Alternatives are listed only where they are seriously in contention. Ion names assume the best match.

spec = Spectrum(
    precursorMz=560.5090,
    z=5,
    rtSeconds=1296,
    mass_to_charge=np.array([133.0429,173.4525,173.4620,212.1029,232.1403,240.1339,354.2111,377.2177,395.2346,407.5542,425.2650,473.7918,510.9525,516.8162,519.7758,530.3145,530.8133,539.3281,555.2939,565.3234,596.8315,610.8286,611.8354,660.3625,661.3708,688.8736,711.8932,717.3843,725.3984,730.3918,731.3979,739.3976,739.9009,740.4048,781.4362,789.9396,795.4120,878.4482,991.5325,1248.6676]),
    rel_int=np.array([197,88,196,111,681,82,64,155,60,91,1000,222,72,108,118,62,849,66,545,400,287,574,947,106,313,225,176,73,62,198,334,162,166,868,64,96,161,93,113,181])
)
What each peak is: 232.1403 y2+ +GR, 795.4120 y7+, 519.7758 y9++ +SR, 555.2939 y10++ +A, 611.8354 y11++ +L, 661.3708 y12++ +V, 711.8932 y13++ +T, 740.4048 y14++ +G, 789.9396 y15++ +V, 425.2650 b3++ +(+229.16)-FK(+229.16)D, 473.7918 b4++ +P, 530.8133 b5++ +N, 610.8286 b6++ +C(+57.02), 660.3625 b7++ +V, 688.8736 b8++ +G, 739.3976 b9++ +T, 731.3979 y14-H2O++, 730.3918 b9-H2O++, 212.1029 internal PN, 133.0429 immonium C(cam), 739.9009 b9++ 13C
Best candidate: (+229.16)-FK(+229.16)DPNC(+57.02)VGTVLASRPHTLDGR (prob. 99%)
Modified residues: a TMT 6/10/11-plex tag on the N-terminus, a TMT 6/10/11-plex tag on K2 and carbamidomethylation on C6 | Elemental formula: C116[13C]8H202N34[15N]2O35S | Monoisotopic mass: 2797.5063 Da | Error: +0.8 ppm | Matched intensity: 78% | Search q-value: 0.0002 | Source protein: DAZ-associated protein 1 (DAZAP1, Q96EP5) | Position in protein: 58-78 | Neutral mass: 2797.509 Da | Order not shown by the fragments: F1-D3, S13-R14, P15-D19, G20-R21

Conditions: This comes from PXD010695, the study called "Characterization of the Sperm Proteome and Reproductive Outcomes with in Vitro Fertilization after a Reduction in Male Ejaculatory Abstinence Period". Sampled organism(s): Homo sapiens. Sample details: material: sperm from semen; clinical group: normal. Enzyme used for proteolysis: trypsin. The instrument was Orbitrap Fusion, and the fragmentation method was HCD.